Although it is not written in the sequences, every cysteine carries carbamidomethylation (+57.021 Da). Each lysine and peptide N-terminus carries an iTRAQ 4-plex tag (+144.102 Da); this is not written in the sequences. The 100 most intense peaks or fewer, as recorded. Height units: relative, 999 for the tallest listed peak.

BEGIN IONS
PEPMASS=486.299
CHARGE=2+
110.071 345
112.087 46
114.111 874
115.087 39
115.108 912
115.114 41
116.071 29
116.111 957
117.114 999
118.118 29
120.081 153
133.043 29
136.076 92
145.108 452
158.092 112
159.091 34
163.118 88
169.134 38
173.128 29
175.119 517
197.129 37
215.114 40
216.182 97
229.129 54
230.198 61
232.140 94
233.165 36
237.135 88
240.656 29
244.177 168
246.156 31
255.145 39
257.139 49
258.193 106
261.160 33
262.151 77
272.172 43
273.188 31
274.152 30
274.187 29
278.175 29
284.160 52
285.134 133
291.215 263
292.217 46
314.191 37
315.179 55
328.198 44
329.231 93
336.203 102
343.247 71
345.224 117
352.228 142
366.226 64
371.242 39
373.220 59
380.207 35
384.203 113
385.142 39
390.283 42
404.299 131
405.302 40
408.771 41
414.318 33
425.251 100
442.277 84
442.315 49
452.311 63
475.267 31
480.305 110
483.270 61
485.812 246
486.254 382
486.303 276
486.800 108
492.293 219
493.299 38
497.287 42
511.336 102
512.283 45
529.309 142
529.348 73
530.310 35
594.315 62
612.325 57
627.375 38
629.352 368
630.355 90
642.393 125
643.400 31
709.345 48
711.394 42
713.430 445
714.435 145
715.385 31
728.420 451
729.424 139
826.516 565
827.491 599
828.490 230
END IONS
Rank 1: VVHFLGR
ID confidence: firm
Alternatives: none
Theoretical neutral mass: 970.5834 Da
Intensity explained: 55%
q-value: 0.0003
Source protein: Glycogenin-1 (Gyg1, Q9R062)
Organism: Mus musculus
Precursor neutral mass: 970.583 Da
Residues whose order the peaks leave open: none
What each peak is: reporter 117.11; reporter 116.11; reporter 115.11; reporter 114.11; y1 175.12; cleaved tag 145.11; y6 728.42; y5 629.35; Imm-H 110.07; y4 492.29; b1 244.18; Imm-F 120.08; y6+i 729.42; y3 345.22; internal VHF 384.20; y1-NH3 158.09; b3 480.31; a1 216.18; y2 232.14; y5+i 630.36; b2 343.25; a3 452.31; y5-NH3 612.33; y5²⁺ 315.18; Imm-R-NH3 112.09; y3-NH3 328.20; y6-NH3 711.39; internal VHFL 497.29; reporter 115.11; y2-NH3 215.11; b4 627.38; y4+i 493.30; b4²⁺ 314.19; y4-NH3 475.27; reporter+i 118.12

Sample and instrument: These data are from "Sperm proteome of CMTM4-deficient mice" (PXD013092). The biological source of the sample is Mus musculus. Recorded for this sample: material: sperm; itraq mix: Cmtm4 knockout and wild type. The enzyme used for digestion was trypsin. Analysis was carried out on Q Exactive.